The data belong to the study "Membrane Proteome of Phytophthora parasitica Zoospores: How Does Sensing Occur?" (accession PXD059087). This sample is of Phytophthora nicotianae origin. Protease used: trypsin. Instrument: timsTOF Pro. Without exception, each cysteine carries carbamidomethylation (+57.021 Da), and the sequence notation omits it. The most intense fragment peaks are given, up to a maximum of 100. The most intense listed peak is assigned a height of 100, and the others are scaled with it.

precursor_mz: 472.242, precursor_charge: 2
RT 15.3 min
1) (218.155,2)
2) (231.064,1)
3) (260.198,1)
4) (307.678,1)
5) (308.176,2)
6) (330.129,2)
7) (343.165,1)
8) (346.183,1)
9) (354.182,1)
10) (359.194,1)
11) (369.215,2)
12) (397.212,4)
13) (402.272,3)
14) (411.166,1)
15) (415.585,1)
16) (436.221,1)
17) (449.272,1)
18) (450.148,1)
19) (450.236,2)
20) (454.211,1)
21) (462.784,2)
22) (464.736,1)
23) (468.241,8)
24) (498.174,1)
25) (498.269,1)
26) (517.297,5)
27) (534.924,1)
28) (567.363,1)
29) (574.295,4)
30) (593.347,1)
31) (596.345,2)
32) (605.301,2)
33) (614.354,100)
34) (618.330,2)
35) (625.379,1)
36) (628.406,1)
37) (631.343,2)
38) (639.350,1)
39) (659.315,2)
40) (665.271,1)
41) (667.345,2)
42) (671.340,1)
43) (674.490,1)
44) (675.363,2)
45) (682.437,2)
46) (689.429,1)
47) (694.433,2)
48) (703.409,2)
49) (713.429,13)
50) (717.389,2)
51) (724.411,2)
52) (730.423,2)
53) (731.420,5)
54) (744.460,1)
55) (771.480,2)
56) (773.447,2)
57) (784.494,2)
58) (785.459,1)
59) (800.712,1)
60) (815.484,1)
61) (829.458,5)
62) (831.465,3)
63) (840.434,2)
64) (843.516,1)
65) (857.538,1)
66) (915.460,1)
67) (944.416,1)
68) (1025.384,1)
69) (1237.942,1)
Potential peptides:
* DDVPDAIAK (0.99)
Molecular formula: C40H66N10O16
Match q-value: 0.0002
Stretches of unproven order: A6-K9
Fragment ions:
y6: 614.354
y7: 713.429
y5: 517.297
int PDAI: 397.212
y4: 402.272
y6-H2O: 596.345
b3: 330.129
b2: 231.064
y6++: 307.678